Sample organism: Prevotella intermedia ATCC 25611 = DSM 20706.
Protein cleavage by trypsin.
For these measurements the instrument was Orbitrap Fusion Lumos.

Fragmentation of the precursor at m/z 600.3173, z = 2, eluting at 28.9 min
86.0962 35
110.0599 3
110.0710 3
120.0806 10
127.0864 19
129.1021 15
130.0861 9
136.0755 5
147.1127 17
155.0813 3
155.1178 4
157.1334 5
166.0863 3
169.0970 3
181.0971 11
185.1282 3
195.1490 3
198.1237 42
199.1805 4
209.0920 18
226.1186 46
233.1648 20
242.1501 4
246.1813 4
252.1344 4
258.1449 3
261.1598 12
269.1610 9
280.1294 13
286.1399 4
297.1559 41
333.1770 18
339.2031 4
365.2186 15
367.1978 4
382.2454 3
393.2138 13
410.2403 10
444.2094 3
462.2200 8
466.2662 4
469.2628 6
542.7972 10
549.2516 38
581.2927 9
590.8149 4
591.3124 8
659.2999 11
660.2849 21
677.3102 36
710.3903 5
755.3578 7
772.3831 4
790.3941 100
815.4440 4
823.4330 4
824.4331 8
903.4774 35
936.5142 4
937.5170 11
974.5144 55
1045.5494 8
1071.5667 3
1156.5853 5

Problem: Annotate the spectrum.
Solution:
  147.1127 y1 +K
  333.1770 y3 +GE
  462.2200 y4 +E
  549.2516 y5 +S
  677.3102 y6 +Q
  790.3941 y7 +L
  903.4774 y8 +I
  974.5144 y9 +A
  1045.5494 y10 +A
  155.0813 b1 +(+26.02)-Q
  226.1186 b2 +A
  297.1559 b3 +A
  410.2403 b4 +I
  129.1021 y1-H2O
  130.0861 y1-NH3
  258.1449 y2-H2O
  444.2094 y4-H2O
  659.2999 y6-H2O
  660.2849 y6-NH3
  772.3831 y7-H2O
  209.0920 b2-NH3
  280.1294 b3-NH3
  393.2138 b4-NH3
  127.0864 a1
  198.1237 a2
  269.1610 a3
  382.2454 a4
  591.3124 prec-H2O^2+
  157.1334 AI-CO internal
  185.1282 AI internal
  242.1501 LQ internal
  86.0962 L/I immonium

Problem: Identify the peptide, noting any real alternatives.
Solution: (+26.02)-QAAILQSEGEK
Conf.: 90%

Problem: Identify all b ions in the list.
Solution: b1, b2, b3 and b4.

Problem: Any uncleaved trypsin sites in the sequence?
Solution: It has none.

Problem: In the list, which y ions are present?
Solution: y1, y3, y4, y5, y6, y7, y8, y9 and y10.

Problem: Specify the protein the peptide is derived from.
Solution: Protein QmcA (CTM62_08625, A0A2D3L865), residues 210 to 220; number of other genes with the same peptide: 5.